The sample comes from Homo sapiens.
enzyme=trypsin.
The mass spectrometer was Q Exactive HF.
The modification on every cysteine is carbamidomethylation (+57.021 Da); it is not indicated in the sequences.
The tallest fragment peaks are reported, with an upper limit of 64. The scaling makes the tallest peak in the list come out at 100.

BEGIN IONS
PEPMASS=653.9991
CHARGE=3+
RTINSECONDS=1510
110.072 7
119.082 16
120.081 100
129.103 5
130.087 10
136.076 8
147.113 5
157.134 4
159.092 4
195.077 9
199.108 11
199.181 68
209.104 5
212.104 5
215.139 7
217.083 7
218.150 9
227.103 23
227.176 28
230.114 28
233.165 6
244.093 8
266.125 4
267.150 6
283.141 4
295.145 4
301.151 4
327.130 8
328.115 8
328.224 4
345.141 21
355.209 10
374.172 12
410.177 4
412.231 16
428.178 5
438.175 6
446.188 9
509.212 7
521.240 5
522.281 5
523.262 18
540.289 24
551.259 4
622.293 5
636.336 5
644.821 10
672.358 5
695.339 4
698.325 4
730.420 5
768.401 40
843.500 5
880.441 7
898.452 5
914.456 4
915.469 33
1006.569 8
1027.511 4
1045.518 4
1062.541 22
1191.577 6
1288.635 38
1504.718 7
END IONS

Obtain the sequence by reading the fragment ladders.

In neutral form, the 3+ precursor at m/z 653.9991 has a mass of 1958.975 Da.

The y series goes from the C-terminus, and its starting value is water plus a proton (19.018):
y1 147.113: +128.095 = K
y2 218.150: +71.037 = A
y3 355.209: +137.059 = H
y4 412.231: +57.022 = G
y5 540.289: +128.058 = Q
y7 768.401: +228.112 = maybe D + L/I, or E + V, or M + P; order not shown
y8 915.469: +147.068 = F
y9 1062.541: +147.072 = F
y10 1191.577: +129.036 = E
y11 1288.635: +97.058 = P
y13 1504.718: +216.083 = maybe D + T, or E + S; order not shown
Difference between MH+ and the last y ion: 455.26 = residues left unassigned

b series, reading in from the N-terminus, initial value a proton (1.007):
b2 227.176: +226.169 = perhaps L/I + L/I
b3 328.224: +101.048 = T
b? 672.358: +344.134 = residues left unassigned
b? 898.452: +226.094 = maybe E + P; order not shown
b? 1045.518: +147.066 = F

Between the cleavages of b 328.224 and y 1504.718, by the precursor mass: 128.05 = Q

The steps fix [gap 226.169]TQ[gap 216.083]PEFF[gap 228.112]QGHAK, where a mass stands for residues that they leave open.

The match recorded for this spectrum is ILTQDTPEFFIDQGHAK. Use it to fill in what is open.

226.169 Da is IL, whose residues add up to 226.168.
216.083 Da is DT, whose residues add up to 216.075.
228.112 Da is ID, whose residues add up to 228.111.
Its calculated mass is 1958.974 Da, and the precursor gives 1958.975.

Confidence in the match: secure
Peak labels:
147.113: y1 +K
218.150: y2 +A
355.209: y3 +H
412.231: y4 +G
540.289: y5 +Q
768.401: y7 +ID
915.469: y8 +F
1062.541: y9 +F
1191.577: y10 +E
1288.635: y11 +P
644.821: y11 2+
695.339: y12 2+ +T
1504.718: y13 +D
227.176: b2 +IL
328.224: b3 +T
672.358: b6 +QDT
898.452: b8 +PE
1045.518: b9 +F
129.103: y1-H2O
130.087: y1-NH3
523.262: y5-NH3
880.441: b8-H2O
1027.511: b9-H2O
199.181: a2
199.108: TP internal
209.104: HA internal
212.104: TQ-H2O internal
215.139: LT internal
217.083: DT internal
227.103: PE internal
230.114: TQ internal
244.093: QD internal
266.125: GHA internal
267.150: FF-CO internal
295.145: FF internal
327.130: TQD-H2O internal
345.141: TQD internal
374.172: PEF internal
438.175: DQGH internal
446.188: TQDT internal
521.240: PEFF internal
110.072: immonium H
120.081: immonium F